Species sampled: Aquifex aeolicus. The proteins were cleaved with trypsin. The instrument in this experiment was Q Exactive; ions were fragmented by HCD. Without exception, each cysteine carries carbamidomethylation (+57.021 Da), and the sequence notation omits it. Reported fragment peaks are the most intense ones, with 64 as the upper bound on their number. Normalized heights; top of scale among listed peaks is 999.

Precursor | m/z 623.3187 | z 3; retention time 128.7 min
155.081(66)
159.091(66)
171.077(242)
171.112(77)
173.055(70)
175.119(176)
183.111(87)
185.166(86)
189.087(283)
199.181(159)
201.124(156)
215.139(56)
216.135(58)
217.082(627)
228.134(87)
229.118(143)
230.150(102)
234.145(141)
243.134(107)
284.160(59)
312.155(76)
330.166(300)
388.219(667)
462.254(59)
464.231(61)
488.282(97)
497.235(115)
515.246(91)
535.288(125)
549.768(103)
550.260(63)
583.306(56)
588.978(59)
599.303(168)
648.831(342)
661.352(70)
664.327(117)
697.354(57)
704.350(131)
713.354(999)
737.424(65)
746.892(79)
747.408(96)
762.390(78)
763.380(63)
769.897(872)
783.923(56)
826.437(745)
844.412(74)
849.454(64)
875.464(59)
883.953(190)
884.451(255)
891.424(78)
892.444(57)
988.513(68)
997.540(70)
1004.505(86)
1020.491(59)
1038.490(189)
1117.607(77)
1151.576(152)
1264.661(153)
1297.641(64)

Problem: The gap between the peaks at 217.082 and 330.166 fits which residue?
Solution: Difference 113.084, in line with leucine or isoleucine (L/I) (residue mass 113.084).

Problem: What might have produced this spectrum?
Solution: TDLLEVVRYDEFPGSK
Certainty: very strong

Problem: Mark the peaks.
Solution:
713.354	y12²⁺
769.897	y13²⁺
826.437	y14²⁺
388.219	y4
217.082	b2
648.831	y11²⁺
330.166	b3
189.087	a2
884.451	y15²⁺ M+1
883.953	y15²⁺
599.303	y10²⁺
201.124	int. DL-CO
229.118	int. DL
234.145	y2
704.350	y12-H2O²⁺
535.288	y5
664.327	y6
243.134	int. LE
549.768	y9²⁺
312.155	b3-H2O
155.081	int. PG
216.135	y2-H2O
215.139	int. LE-CO

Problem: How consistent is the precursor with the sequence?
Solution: The calculated value is m/z 623.3194, and the resulting error is -1.1 ppm.